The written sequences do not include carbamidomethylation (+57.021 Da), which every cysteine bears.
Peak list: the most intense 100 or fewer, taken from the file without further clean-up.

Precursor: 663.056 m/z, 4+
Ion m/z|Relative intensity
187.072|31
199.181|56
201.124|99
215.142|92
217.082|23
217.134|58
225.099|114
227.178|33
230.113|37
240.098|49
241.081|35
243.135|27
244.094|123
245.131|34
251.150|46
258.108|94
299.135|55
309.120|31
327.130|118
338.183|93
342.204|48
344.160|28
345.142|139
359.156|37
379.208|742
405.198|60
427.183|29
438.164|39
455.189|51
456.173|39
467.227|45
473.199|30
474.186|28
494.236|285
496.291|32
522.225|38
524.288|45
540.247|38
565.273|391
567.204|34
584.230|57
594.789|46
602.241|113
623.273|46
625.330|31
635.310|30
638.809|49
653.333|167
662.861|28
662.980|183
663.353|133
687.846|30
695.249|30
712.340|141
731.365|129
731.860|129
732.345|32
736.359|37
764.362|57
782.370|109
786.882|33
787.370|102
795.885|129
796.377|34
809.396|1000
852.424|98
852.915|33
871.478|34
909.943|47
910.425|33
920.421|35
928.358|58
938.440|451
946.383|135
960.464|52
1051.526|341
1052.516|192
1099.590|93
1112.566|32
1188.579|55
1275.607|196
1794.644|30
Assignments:
m/z 379.208: y(3) +GFR
m/z 494.236: y(4) +D
m/z 565.273: y(5) +A
m/z 712.340: y(6) +F
m/z 809.396: y(7) +P
m/z 405.198: y(7)²⁺
m/z 938.440: y(8) +E
m/z 1051.526: y(9) +L
m/z 1188.579: y(10) +H
m/z 594.789: y(10)²⁺
m/z 1275.607: y(11) +S
m/z 687.846: y(12)²⁺ +V
m/z 731.365: y(13)²⁺ +S
m/z 795.885: y(14)²⁺ +E
m/z 852.424: y(15)²⁺ +I
m/z 909.943: y(16)²⁺ +D
m/z 960.464: y(17)²⁺ +T
m/z 244.094: b(3) +GDA
m/z 345.142: b(4) +T
m/z 473.199: b(5) +Q
m/z 602.241: b(6) +E
m/z 946.383: b(9) +QTD
m/z 920.421: y(8)-H2O
m/z 786.882: y(14)-H2O²⁺
m/z 787.370: y(14)-NH3²⁺
m/z 327.130: b(4)-H2O
m/z 455.189: b(5)-H2O
m/z 456.173: b(5)-NH3
m/z 584.230: b(6)-H2O
m/z 928.358: b(9)-H2O
m/z 187.072: int(DA)
m/z 215.142: int(IE-CO)
m/z 217.082: int(TD)
m/z 217.134: int(PF-CO)
m/z 225.099: int(SH)
m/z 230.113: int(TQ)
m/z 240.098: int(QE-H2O)
m/z 243.135: int(IE)
m/z 245.131: int(PF)
m/z 251.150: int(HL)
m/z 258.108: int(QE)
m/z 338.183: int(SHL)
m/z 359.156: int(TQE)
m/z 467.227: int(SHLE)
m/z 474.186: int(EQTD)
m/z 731.860: y(13)²⁺ isotope
Best match: GDATQEQTDIESVSHLEPFADGFR (prob. 99%)
PTMs: none
Molecular formula: C113H169N31O43
Matched intensity: 75%
Bond coverage: 19 of 23
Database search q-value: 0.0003
Source protein: Catalase-peroxidase (katG, A0A2J8CR15)
Order taken from the database: G1-A3, G22-R24

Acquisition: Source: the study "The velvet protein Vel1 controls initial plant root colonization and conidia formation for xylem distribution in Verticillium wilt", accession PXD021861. The sample was sourced from Verticillium dahliae JR2. The study characterises the four velvet proteins of the plant-pathogenic fungus Verticillium dahliae (Vel1, Vel2, Vel3, Vos1) in development, secondary metabolism and tomato infection. For the proteomics part, GFP-tagged velvet proteins were affinity-purified from vegetative mycelium with GFP-Trap beads and compared with free GFP and wild-type controls to find interaction partners. Digestion of the proteins employed trypsin. Mass spectrometer used: Q Exactive HF. Multiply charged fragments may be listed at their singly charged m/z, since the data were charge-deconvoluted.